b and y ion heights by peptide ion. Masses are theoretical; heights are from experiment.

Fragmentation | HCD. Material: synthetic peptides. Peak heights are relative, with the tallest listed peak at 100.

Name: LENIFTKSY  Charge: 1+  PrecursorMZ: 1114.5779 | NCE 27
243.134 10 b(2)
357.177 81 b(3)
397.208 35 y(3)
470.261 65 b(4)
498.256 53 y(4)
617.329 37 b(5)
645.324 61 y(5)
718.377 45 b(6)
758.408 11 y(6)
846.472 33 b(7)
872.451 25 y(7)
933.504 100 b(8)

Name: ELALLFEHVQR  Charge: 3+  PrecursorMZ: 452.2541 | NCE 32
175.119 15 y(1)
243.134 10 b(2)
270.156 47 y(4)++
303.178 23 y(2)
314.171 3 b(3)
334.677 17 y(5)++
402.246 33 y(3)
408.212 84 y(6)++
464.754 100 y(7)++
521.296 22 y(8)++
539.305 68 y(4)
556.814 19 y(9)++
668.347 68 y(5)
815.416 72 y(6)
928.500 25 y(7)
1041.584 1 y(8)

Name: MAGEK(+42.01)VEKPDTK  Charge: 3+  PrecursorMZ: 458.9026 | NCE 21
147.113 1 y(1)
203.085 13 b(2)
248.160 26 y(2)
460.240 3 y(4)
493.779 3 y(8)++
558.301 2 y(9)++
564.274 13 b(10)++
586.812 73 y(10)++
588.335 2 y(5)
622.330 100 y(11)++
658.323 1 b(6)
717.378 2 y(6)
787.365 2 b(7)
816.446 2 y(7)
915.460 1 b(8)

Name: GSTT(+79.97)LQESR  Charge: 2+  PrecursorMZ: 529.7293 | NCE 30
145.061 5 b(2)
175.119 10 y(1)
262.151 30 y(2)
316.672 2 y(5)++
391.194 36 y(3)
457.703 2 y(7)++
519.252 100 y(4)
632.336 41 y(5)
813.350 5 y(6)

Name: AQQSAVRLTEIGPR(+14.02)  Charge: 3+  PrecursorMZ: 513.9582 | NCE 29
172.108 2 y(3)++
189.135 1 y(1)
200.103 14 b(2)
328.162 1 b(3)
343.209 3 y(3)
456.293 4 y(4)
478.288 3 y(8)++
527.822 5 y(9)++
563.341 9 y(10)++
585.336 2 y(5)
606.857 36 y(11)++
670.886 100 y(12)++
686.383 1 y(6)
734.915 1 y(13)++

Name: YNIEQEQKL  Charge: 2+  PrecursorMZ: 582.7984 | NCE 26
132.102 3 y(1)
260.197 19 y(2)
278.114 100 b(2)
388.255 8 y(3)
391.198 14 b(3)
444.245 7 y(7)++
517.298 10 y(4)
520.240 10 b(4)
645.357 27 y(5)
648.299 5 b(5)
774.399 69 y(6)
777.341 8 b(6)
887.483 79 y(7)
905.400 7 b(7)
1001.526 29 y(8)

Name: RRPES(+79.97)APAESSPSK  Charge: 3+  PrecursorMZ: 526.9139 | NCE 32
147.113 41 y(1)
157.108 8 b(2)++
205.635 1 b(3)++
234.145 19 y(2)
270.156 32 b(4)++
313.210 8 b(2)
331.198 89 y(3)
353.655 8 b(5)++
389.174 7 b(6)++
401.701 25 y(8)++
418.230 14 y(4)
437.219 2 y(9)++
437.700 4 b(7)++
473.219 21 b(8)++
505.262 33 y(5)
537.740 37 b(9)++
539.305 7 b(4)
581.256 9 b(10)++
624.772 14 b(11)++
633.766 5 y(12)++
634.304 14 y(6)
705.341 14 y(7)
716.814 6 b(13)++
777.340 15 b(6)
802.394 100 y(8)
873.431 29 y(9)
1040.430 2 y(10)

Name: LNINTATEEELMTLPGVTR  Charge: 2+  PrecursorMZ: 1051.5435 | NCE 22
175.119 2 y(1)
228.134 2 b(2)
276.167 8 y(2)
341.218 2 b(3)
432.257 2 y(4)
455.261 2 b(4)
529.309 100 y(5)
556.309 4 b(5)
627.346 7 b(6)
642.393 20 y(6)
728.394 4 b(7)
743.441 22 y(7)
857.436 6 b(8)
874.482 22 y(8)
937.980 4 y(17)++
986.479 7 b(9)
987.566 10 y(9)
1115.521 6 b(10)
1116.608 10 y(10)
1228.606 11 b(11)
1245.651 10 y(11)
1359.646 9 b(12)
1374.693 9 y(12)
1460.694 8 b(13)
1475.741 12 y(13)
1546.778 8 y(14)
1573.778 13 b(14)
1647.826 4 y(15)

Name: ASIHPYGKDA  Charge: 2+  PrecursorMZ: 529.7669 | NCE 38
159.076 28 b(2)
205.082 42 y(2)
325.661 6 y(6)++
333.177 21 y(3)
335.171 8 b(6)++
390.198 42 y(4)
394.190 28 y(7)++
409.219 74 b(4)
427.730 4 b(8)++
485.243 13 b(9)++
494.248 11 y(9)++
506.272 5 b(5)
553.262 25 y(5)
650.314 100 y(6)
669.336 6 b(6)
726.357 14 b(7)
854.452 5 b(8)
900.457 3 y(8)

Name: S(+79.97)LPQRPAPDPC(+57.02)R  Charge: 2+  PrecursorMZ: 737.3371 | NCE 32
175.119 5 y(1)
432.202 100 y(3)
597.296 15 y(10)++
644.282 1 y(5)
653.838 11 y(11)++
812.372 7 y(7)
1042.472 7 b(9)

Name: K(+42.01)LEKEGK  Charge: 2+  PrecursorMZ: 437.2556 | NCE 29
147.113 33 y(1)
204.134 47 y(2)
284.197 36 b(2)
333.177 21 y(3)
413.239 18 b(3)
461.272 24 y(4)
590.314 100 y(5)
670.377 33 b(5)
703.398 63 y(6)
727.398 20 b(6)

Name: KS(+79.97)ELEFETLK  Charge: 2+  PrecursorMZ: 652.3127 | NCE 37
147.113 100 y(1)
260.197 54 y(2)
296.101 13 b(2)
334.139 5 b(5)++
361.245 77 y(3)
440.245 15 y(7)++
472.194 3 b(7)++
490.287 36 y(4)
588.265 26 y(9)++
637.356 56 y(5)
667.270 10 b(5)
766.398 38 y(6)
814.338 5 b(6)
879.482 31 y(7)
943.381 3 b(7)
1008.525 28 y(8)
1175.523 3 y(9)

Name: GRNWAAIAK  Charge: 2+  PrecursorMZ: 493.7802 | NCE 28
147.113 55 y(1)
214.130 3 b(2)
218.150 76 y(2)
293.148 4 b(5)++
328.173 2 b(3)
328.667 16 b(6)++
331.234 12 y(3)
385.209 8 b(7)++
402.271 7 y(4)
420.727 2 b(8)++
473.308 4 y(5)
514.252 4 b(4)
585.289 14 b(5)
656.326 100 b(6)
659.388 3 y(6)
769.410 93 b(7)
773.430 5 y(7)
840.448 61 b(8)

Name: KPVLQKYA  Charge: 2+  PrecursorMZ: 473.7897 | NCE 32
226.155 23 b(2)
253.118 74 y(2)
283.687 2 b(5)++
325.223 28 b(3)
347.734 5 b(6)++
381.213 46 y(3)
409.742 51 y(7)++
429.266 23 b(7)++
509.272 18 y(4)
566.366 100 b(5)
622.356 38 y(5)
694.461 68 b(6)
721.424 25 y(6)
818.477 62 y(7)